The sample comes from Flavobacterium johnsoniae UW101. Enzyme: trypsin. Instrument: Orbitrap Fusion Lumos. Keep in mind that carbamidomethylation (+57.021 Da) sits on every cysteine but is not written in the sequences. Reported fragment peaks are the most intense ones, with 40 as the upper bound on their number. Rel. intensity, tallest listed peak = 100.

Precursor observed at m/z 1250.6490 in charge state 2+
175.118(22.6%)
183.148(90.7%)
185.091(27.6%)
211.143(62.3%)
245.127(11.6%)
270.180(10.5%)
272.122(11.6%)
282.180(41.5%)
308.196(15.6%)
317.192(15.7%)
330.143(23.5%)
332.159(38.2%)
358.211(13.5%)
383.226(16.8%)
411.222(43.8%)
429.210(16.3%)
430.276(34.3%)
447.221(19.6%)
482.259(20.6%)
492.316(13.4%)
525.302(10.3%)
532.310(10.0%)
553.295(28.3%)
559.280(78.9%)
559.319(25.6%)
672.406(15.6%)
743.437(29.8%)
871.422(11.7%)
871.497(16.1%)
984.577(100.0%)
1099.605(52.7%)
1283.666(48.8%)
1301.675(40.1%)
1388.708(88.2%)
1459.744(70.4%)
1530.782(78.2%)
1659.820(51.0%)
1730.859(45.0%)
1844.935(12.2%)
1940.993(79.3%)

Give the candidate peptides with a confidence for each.
TTFPLPLAEAASW[+15.9949]DLQAIELAAR
Est. probability: 0.90
Competing matches: none

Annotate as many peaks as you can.
175.118 (y1+), 183.148 (int. PL-CO), 185.091 (b2-H2O+), 211.143 (int. PL), 245.127 (int. FP), 272.122 (int. AEA), 282.180 (int. PLA), 308.196 (int. PLP), 317.192 (y3+), 332.159 (b3-H2O+), 358.211 (int. FPL), 411.222 (int. PLAE), 429.210 (b4-H2O+), 430.276 (y4+), 447.221 (b4+), 482.259 (int. PLAEA), 492.316 (int. PLPLA), 553.295 (int. PLAEAA), 559.319 (y5+), 672.406 (y6+), 743.437 (y7+), 871.497 (y8+), 984.577 (y9+), 1099.605 (y10+), 1283.666 (y11-H2O+), 1301.675 (y11+), 1388.708 (y12+), 1459.744 (y13+), 1530.782 (y14+), 1659.820 (y15+), 1730.859 (y16+), 1940.993 (y18+)

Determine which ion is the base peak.
Assignment for m/z 984.577: y9+, i.e. the last 9 residues (LQAIELAAR), charge 1+.